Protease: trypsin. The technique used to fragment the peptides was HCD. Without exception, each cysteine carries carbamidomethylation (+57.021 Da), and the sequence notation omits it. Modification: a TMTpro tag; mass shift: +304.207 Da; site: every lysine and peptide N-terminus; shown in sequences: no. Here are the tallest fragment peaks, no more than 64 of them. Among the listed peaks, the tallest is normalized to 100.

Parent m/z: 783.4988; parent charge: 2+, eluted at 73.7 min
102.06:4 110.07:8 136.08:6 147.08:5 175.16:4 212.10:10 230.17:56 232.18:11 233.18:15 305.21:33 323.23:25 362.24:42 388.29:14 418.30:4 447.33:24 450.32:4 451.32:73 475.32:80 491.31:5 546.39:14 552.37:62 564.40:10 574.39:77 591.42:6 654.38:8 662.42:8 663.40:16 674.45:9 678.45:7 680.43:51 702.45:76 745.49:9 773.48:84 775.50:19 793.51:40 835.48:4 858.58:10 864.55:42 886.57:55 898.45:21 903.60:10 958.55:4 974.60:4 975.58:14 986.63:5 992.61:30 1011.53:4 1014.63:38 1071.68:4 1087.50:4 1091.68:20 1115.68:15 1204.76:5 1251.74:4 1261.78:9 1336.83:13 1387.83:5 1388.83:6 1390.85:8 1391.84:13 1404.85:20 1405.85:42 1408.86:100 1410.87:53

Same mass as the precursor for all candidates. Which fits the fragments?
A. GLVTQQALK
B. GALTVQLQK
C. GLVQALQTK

The peptide is GLVQALQTK (C). The counts of b and y ions that match are 9 for A, 4 for B and 16 for C.

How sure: firm, 99%
Fragment matches:
y1 451.32
y2 552.37
y3 680.43
y4 793.51
y5 864.55
y6 992.61
y7 1091.68
y8 1204.76
b1 362.24
b2 475.32
b3 574.39
b4 702.45
b5 773.48
b6 886.57
b7 1014.63
b8 1115.68
y3-H2O 662.42
y3-NH3 663.40
y4-H2O 775.50
y6-H2O 974.60
y6-NH3 975.58
a2 447.33
a3 546.39
a4 674.45
a5 745.49
a6 858.58
a7 986.63
intact tag 305.21